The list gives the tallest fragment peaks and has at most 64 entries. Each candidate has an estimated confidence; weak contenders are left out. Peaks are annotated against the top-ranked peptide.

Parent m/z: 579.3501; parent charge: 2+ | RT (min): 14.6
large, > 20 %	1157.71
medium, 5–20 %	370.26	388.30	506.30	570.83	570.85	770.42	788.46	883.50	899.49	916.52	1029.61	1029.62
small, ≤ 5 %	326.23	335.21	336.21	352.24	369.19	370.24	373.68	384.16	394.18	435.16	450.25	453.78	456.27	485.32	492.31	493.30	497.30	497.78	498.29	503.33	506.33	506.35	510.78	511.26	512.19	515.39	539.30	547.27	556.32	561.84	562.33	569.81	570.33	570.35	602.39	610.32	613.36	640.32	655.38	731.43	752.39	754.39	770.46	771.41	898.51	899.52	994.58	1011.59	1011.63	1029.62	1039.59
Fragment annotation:
1157.71 → parent
916.52 → y8
770.42 → b7
788.46 → y7
899.49 → y8-NH3
1029.61 → y9
506.30 → b9^2+
570.83 → parent-NH3^2+
388.30 → y3
370.24 → b3
570.35 → parent-H2O^2+
352.24 → b3-H2O
994.58 → b9-NH3
503.33 → y4
752.39 → b7-H2O
898.51 → b8
485.32 → y4-H2O
556.32 → b5
770.46 → y7-H2O
731.43 → y6
1011.59 → b9
539.30 → b5-NH3
450.25 → y8-NH3^2+
497.78 → b9-NH3^2+
655.38 → b6
497.30 → b9-H2O^2+
602.39 → y5
Plausible peptides:
  KLQGEVDKLK | almost certain, 99%
Formula: C51H92N14O16
Calculated mass: 1156.6816 Da
Matched intensity: 68%
Cleavages seen: 9 of 9
Measured neutral mass: 1156.686 Da
Order not shown by the fragments: none

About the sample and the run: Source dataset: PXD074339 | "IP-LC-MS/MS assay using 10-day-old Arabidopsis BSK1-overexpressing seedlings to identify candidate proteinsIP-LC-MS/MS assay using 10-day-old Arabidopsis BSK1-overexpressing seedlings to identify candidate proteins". The sample was taken from Arabidopsis thaliana. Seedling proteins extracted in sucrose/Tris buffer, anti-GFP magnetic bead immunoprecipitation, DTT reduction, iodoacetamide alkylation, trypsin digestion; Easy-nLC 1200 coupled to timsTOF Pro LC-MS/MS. The sample: material: seedlings; time: 10 days; extract: anti-GFP immunoprecipitation. The peptides result from digestion with trypsin. Mass spectrometer timsTOF Pro, fragmentation CID.